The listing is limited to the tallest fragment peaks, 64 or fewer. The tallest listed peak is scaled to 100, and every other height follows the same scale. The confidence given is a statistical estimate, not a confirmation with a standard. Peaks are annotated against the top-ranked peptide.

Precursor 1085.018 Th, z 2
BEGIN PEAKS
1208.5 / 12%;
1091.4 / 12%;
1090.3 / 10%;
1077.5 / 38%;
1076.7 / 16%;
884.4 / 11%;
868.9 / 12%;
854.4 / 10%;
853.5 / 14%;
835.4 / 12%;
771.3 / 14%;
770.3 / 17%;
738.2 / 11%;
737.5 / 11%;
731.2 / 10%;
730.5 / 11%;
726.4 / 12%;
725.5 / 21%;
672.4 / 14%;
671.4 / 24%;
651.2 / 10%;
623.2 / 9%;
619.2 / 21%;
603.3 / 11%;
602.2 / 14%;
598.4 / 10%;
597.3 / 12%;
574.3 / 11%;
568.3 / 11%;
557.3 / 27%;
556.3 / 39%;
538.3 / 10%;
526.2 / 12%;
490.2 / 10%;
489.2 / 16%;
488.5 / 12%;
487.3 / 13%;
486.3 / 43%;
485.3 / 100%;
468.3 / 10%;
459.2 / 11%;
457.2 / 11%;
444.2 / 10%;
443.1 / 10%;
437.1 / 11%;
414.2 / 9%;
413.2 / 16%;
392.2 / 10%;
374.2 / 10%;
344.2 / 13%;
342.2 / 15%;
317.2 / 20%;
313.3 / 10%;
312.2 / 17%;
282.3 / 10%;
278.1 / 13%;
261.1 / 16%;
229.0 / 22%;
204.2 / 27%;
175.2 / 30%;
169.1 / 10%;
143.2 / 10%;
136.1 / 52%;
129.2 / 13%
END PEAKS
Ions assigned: 204.2 [y2 +GK], 317.2 [y3 +L], 485.3 [y5 +PA], 556.3 [y6 +A], 671.4 [y7 +D], 770.3 [y8 +V], 278.1 [b2 +YN], 392.2 [b3 +N], 619.2 [b5 +NL], 129.2 [y1-H2O], 468.3 [y5-NH3], 538.3 [y6-H2O], 261.1 [b2-NH3], 374.2 [b3-H2O], 489.2 [b4-NH3], 602.2 [b5-NH3], 486.3 [y5 13C]
Suggested sequence: YNNNLQESC(cam)YLVDAPALGK, very strong, 99%
Modifications: carbamidomethylation on C9 | Theoretical neutral mass: 2168.0208 Da | Stretches of unproven order: Y1-N2, N4-L5, Q6-L11, P15-A16, G18-K19

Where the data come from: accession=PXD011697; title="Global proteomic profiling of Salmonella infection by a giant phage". Species sampled: Salmonella phage SPN3US. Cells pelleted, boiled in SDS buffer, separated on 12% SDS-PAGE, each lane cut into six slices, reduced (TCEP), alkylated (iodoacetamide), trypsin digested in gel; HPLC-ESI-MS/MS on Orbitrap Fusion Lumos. Experimental condition: material: cells; medium: M9CA medium with glucose. Protein cleavage by trypsin. Instrument used: Orbitrap Fusion Lumos. The fragment scans are low resolution (about ±0.5 m/z).